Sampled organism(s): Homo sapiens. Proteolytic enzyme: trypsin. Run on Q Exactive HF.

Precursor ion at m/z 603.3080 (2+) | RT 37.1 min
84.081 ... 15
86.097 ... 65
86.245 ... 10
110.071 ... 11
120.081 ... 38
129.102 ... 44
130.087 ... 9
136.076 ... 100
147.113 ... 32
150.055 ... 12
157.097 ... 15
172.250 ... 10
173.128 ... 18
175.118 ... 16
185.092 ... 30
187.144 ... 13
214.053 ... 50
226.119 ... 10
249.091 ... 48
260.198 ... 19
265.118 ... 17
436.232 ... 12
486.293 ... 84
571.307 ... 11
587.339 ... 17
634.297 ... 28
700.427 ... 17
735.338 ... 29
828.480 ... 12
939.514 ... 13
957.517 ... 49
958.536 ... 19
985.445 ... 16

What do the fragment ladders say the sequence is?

In neutral form, the 2+ precursor at m/z 603.3080 has a mass of 1204.601 Da.

The y series goes from the C-terminus, and its starting value is water plus a proton (19.018):
y1 147.113: +128.095 = K
y2 260.198: +113.085 = L/I
y4 486.293: +226.095 = a gap that fits E + P (order open)
y5 587.339: +101.046 = T
y6 700.427: +113.088 = L/I
y7 828.480: +128.053 = Q
y8 957.517: +129.037 = E
From the end of the y ladder to the whole peptide (MH+): 248.09 = a gap that fits M(+15.99) + T (order open)

These steps get as far as <gap 248.09>EQLT<gap 226.095>LK, leaving the gaps open. Each L may be isoleucine.

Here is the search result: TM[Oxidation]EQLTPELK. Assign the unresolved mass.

The gap of 248.09 is TM[Oxidation], calculated 248.083.
The gap of 226.095 is PE, calculated 226.095.
The peptide's calculated mass is 1204.601 Da.

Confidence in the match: firm, 99%
Peaks accounted for: 147.113 -> y1+, 260.198 -> y2+, 486.293 -> y4+, 587.339 -> y5+, 700.427 -> y6+, 828.480 -> y7+, 957.517 -> y8+, 249.091 -> b2+, 129.102 -> y1-H2O+, 130.087 -> y1-NH3+, 939.514 -> y8-H2O+, 185.092 -> b2-CH4SO+, 571.307 -> prec-CH4SO++, 84.081 -> imm. K-NH3, 86.097 -> imm. L/I